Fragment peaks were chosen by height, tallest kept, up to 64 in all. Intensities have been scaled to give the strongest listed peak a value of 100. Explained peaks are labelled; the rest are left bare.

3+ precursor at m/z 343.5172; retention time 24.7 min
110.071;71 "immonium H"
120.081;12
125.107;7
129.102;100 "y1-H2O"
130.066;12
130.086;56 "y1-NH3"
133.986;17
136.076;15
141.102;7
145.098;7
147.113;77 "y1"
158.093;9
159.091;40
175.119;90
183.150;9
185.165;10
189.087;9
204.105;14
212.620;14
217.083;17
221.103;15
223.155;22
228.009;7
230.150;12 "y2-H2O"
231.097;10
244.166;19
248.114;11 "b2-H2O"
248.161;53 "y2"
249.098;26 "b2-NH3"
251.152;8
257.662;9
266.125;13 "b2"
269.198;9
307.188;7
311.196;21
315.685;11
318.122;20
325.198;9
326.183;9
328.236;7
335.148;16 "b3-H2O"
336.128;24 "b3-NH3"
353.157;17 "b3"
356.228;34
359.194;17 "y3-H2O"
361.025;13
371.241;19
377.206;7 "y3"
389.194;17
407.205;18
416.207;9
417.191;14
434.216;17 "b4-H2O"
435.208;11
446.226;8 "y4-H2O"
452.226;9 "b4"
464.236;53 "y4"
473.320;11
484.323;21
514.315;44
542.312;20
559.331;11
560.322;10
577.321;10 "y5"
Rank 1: QHSVLSETK 99%
PTMs: none; Formula: C43H73N13O16; Error: -0.1 ppm; Backbone bonds with an ion: 7 of 8; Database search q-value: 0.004; Protein match: EndoU domain-containing protein (101740108, A0A8R2APU2); Residues: 278-286; Organism: Bombyx mori

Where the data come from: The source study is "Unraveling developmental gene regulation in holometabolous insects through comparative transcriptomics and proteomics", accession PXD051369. The sample is from Bombyx mori. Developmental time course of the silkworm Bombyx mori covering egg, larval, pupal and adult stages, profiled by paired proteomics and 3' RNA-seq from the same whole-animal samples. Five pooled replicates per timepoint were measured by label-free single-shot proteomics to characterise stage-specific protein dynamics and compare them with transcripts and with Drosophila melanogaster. Sample conditions: material: whole animal; time: egg, freshly laid (white); stage: egg. Digestion was done with trypsin. Note that the data were acquired on Orbitrap Exploris 480 with HCD fragmentation.